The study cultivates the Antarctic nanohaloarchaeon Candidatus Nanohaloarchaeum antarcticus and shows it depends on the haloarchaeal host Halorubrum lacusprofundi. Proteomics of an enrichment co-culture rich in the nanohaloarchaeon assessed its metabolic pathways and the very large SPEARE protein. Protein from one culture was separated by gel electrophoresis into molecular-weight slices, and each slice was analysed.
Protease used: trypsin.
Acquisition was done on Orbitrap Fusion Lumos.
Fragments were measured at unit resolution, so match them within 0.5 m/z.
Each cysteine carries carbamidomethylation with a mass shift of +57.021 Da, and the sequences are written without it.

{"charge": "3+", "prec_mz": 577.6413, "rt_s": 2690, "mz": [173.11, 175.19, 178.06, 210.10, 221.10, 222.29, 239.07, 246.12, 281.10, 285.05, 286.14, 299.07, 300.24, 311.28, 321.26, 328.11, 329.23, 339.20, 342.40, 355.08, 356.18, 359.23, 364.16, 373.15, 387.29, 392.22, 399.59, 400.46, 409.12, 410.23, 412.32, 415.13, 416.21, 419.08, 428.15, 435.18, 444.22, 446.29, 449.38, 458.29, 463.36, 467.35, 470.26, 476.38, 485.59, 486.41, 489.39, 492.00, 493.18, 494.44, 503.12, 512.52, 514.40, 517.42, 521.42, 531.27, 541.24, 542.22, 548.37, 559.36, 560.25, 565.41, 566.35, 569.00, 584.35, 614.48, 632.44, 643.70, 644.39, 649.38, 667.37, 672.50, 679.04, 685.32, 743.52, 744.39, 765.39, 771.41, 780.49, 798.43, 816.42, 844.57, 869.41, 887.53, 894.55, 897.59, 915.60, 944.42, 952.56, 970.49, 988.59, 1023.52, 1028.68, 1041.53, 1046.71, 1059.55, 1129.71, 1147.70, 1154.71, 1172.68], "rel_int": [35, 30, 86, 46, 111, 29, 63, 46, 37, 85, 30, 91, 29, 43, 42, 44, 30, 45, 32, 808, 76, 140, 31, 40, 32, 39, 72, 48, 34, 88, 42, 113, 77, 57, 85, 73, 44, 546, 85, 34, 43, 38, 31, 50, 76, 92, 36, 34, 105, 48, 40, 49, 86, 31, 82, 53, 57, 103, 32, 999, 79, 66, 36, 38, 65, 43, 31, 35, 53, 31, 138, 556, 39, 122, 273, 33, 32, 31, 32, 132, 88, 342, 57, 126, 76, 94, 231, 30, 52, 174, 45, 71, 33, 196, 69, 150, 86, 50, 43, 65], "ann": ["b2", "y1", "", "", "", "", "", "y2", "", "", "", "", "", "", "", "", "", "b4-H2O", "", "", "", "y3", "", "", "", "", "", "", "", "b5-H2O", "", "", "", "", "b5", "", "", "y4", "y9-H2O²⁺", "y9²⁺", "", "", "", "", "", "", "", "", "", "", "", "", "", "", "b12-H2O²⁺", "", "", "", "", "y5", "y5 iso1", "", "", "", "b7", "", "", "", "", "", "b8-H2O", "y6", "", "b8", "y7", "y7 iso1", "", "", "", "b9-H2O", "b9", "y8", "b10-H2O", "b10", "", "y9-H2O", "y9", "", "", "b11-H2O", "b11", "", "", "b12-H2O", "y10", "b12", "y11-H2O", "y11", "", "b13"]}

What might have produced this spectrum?
DGPSAGVTMATALLSLAR
Estimated confidence: firm